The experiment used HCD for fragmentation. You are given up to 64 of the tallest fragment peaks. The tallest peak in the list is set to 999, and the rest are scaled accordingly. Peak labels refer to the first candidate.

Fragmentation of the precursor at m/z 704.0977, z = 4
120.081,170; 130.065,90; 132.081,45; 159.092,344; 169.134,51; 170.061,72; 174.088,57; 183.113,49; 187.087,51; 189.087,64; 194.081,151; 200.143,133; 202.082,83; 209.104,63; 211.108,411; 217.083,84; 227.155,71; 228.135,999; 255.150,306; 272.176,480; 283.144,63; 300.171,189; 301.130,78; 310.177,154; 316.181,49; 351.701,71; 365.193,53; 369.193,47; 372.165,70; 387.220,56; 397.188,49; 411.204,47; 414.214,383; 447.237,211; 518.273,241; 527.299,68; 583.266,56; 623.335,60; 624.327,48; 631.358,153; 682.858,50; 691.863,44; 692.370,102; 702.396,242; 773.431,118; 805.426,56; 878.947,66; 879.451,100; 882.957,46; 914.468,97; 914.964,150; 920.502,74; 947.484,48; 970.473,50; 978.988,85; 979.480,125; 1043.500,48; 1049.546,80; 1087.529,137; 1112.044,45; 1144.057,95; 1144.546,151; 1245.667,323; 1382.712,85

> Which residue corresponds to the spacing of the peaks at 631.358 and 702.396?
They sit 71.038 apart, and that matches alanine (A) (residue mass 71.037).

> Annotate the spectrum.
310.177 [y2] | 447.237 [y3] | 518.273 [y4] | 631.358 [y5] | 316.181 [y5++] | 702.396 [y6] | 351.701 [y6++] | 773.431 [y7] | 387.220 [y7++] | 920.502 [y8] | 1049.546 [y9] | 1245.667 [y11] | 623.335 [y11++] | 1382.712 [y12] | 691.863 [y12++] | 805.426 [y14++] | 878.947 [y15++] | 914.468 [y16++] | 978.988 [y17++] | 1043.500 [y18++] | 1144.057 [y20++] | 228.135 [b2] | 414.214 [b3] | 527.299 [b4] | 682.858 [y12-H2O++] | 970.473 [y17-NH3++] | 1112.044 [y20-CH4SO++] | 211.108 [b2-NH3] | 397.188 [b3-NH3] | 200.143 [a2] | 174.088 [int NS-CO] | 189.087 [int SE-CO] | 202.082 [int NS] | 209.104 [int AH] | 217.083 [int SE] | 272.176 [int WL-CO] | 300.171 [int WL] | 301.130 [int HY] | 365.193 [int NLH] | 372.165 [int AHY] | 120.081 [immonium F] | 159.092 [immonium W] | 879.451 [y15++ isotope] | 914.964 [y16++ isotope]

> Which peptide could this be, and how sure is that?
VQWLNSEEAM(ox)NLHPVEFAALAHYK (confidence 0.99)

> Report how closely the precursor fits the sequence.
Since the calculated m/z is 704.0983, the error works out to -0.9 ppm.